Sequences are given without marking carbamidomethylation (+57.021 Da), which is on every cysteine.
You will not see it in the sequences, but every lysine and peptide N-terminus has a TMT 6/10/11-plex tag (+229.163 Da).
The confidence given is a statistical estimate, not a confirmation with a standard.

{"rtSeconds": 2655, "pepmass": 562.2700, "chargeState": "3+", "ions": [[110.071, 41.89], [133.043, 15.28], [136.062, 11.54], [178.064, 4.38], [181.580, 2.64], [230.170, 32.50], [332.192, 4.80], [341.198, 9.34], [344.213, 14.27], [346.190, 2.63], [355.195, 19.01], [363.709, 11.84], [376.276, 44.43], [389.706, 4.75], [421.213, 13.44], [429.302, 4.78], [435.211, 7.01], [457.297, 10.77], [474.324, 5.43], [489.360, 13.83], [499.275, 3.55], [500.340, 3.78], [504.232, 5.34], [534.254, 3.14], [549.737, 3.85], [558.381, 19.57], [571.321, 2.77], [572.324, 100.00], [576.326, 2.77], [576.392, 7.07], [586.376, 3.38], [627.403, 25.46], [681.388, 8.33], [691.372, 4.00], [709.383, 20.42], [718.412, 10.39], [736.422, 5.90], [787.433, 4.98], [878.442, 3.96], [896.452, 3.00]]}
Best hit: NLDHCCS(+79.97)IK, confident, 99%
Mods: phosphorylation on S7
Elemental formula: C61[13C]8H116N17[15N]2O23PS2
Precursor mass error: +0.1 ppm
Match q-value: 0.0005
Source protein: MerC domain-containing protein, putative (PF3D7_0523900, C0H4G1)
Order not fixed by the main ion series: C6-S7
What each peak is: 110.07 -> imm H, 133.04 -> imm C(cam), 230.17 -> intact tag, 344.21 -> b1+, 346.19 -> b4-H2O++, 355.20 -> b4++, 376.28 -> y1+, 429.30 -> a2+, 435.21 -> b5++, 457.30 -> b2+, 489.36 -> y2+, 549.74 -> b7-H3PO4++, 558.38 -> y3-H3PO4+, 572.32 -> b3+, 681.39 -> a4+, 691.37 -> b4-H2O+, 709.38 -> b4+, 718.41 -> y4-H3PO4+, 878.44 -> y5-H3PO4+

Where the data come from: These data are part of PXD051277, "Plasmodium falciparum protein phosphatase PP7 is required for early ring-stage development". Sample species: Plasmodium falciparum 3D7. Sample conditions: strain: 3D7 DiCre PP7-HA:loxP; material: schizonts (saponin-lysed parasite pellet); medium: RPMI 1640 with Albumax II in human erythrocytes; extract: SMOAC phosphopeptide enrichment, basic reversed-phase fractionation; tmt channels: vehicle (DMSO) vs rapamycin-induced PP7 disruption, 5 each; fraction: fraction 4. Enzyme used for proteolysis: trypsin. The instrument was Orbitrap Eclipse, and the fragmentation method was HCD.